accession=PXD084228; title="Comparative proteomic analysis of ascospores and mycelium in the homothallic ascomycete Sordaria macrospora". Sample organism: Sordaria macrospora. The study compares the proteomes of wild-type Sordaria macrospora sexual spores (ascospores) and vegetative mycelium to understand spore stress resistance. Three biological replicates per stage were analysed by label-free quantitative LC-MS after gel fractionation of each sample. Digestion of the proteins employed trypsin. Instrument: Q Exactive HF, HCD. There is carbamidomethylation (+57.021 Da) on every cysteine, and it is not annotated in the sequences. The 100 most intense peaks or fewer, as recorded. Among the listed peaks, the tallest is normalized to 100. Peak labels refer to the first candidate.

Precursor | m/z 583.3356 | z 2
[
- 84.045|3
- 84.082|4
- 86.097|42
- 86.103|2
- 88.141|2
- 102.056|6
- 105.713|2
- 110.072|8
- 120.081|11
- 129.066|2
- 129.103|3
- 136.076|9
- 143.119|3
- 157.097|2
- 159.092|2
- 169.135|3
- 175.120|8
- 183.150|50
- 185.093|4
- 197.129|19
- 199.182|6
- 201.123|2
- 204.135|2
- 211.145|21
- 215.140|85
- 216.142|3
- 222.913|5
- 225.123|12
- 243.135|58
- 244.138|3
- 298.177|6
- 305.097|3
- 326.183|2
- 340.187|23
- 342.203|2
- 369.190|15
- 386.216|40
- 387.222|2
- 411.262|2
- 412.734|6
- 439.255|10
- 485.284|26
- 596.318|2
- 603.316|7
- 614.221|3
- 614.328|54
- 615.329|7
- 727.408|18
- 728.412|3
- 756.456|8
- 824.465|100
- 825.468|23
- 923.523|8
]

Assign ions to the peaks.
84.045: immonium E-H2O, 86.097: immonium L/I, 102.056: a1, 169.135: int. VP-CO, 175.120: y1, 183.150: int. PI-CO, 197.129: int. VP, 211.145: int. PI, 215.140: a2, 216.142: a2 M+1, 225.123: b2-H2O, 243.135: b2, 244.138: b2 M+1, 340.187: int. PIE, 342.203: b3, 369.190: y4-NH3, 386.216: y4, 387.222: y4 M+1, 411.262: a4, 412.734: y8^2+, 439.255: b4, 485.284: y5, 596.318: y6-H2O, 614.328: y6, 615.329: y6 M+1, 727.408: y7, 728.412: y7 M+1, 824.465: y8, 825.468: y8 M+1, 923.523: y9

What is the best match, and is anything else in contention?
EIVPIEVPGGR
Match confidence: almost certain, 99%

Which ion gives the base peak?
It is y8 at m/z 824.465: the last 8 residues (PIEVPGGR), charge 1+.

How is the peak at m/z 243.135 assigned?
The m/z 243.135 peak is b2, meaning the first 2 residues (EI), charge 1+.

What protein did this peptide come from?
acetyl-CoA C-acetyltransferase (SMACR_05789, A0A8S8ZIR3), residues 202 to 212.